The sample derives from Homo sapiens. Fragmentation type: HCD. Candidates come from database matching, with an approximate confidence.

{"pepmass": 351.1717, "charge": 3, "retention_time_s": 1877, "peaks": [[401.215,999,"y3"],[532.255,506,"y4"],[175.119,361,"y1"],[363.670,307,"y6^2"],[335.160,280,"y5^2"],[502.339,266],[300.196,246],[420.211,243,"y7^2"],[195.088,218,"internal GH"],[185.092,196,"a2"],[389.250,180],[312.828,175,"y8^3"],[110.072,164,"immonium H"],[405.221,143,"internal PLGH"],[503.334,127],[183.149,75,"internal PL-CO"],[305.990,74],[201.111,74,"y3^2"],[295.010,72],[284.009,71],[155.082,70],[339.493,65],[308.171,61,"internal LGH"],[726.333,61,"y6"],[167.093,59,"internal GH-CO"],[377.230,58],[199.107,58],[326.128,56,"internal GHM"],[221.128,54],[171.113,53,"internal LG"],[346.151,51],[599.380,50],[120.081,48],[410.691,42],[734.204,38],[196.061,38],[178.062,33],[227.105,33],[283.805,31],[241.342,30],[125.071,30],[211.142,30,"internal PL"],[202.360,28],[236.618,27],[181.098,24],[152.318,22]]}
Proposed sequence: DPLGHMPER
Estimated probability: 99%
Chemical formula: C44H70N14O14S
Precursor mass error: +1.5 ppm
Share of listed intensity explained: 68%
From protein: Myeloid differentiation primary response protein MyD88 (MYD88, Q99836)
Position in protein: 152-160
Neutral mass: 1050.493 Da